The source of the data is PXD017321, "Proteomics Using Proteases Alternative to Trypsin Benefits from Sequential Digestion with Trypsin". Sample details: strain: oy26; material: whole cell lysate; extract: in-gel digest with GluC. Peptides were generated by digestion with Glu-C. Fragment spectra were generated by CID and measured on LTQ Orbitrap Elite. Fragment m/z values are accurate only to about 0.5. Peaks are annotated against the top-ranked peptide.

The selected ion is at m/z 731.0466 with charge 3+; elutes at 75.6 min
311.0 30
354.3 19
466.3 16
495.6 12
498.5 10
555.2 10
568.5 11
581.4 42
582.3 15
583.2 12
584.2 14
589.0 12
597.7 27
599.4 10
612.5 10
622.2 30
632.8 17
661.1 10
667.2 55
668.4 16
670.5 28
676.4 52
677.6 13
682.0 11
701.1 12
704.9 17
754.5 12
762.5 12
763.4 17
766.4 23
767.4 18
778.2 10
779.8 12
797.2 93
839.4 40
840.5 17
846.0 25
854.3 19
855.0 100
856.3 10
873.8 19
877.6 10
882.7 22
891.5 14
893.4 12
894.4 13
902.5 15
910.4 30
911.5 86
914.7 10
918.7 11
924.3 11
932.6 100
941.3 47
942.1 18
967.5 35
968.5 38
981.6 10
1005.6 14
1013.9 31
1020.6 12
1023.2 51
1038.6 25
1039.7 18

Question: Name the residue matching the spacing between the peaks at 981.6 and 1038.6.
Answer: The gap amounts to 57.0; the matching residue is glycine (G) at residue mass 57.0.

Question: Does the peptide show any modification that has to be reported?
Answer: No, nothing to report.

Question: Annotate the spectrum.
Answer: 311.0: y(2); 466.3: b(4)-H2O; 581.4: b(5)-H2O; 582.3: b(5)-H2O isotope; 599.4: b(5); 667.2: y(5); 766.4: b(7)-H2O; 797.2: y(15)²⁺; 839.4: y(7); 840.5: y(7) isotope; 891.5: b(17)²⁺; 893.4: y(8)-NH3; 894.4: b(8)-H2O; 910.4: y(8); 911.5: y(17)²⁺; 941.3: b(18)²⁺; 967.5: y(18)²⁺; 981.6: y(9); 1038.6: y(10); 1039.7: y(10) isotope

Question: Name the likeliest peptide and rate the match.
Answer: QELLDGQKLQGAATAKEVYE
Certainty: 99%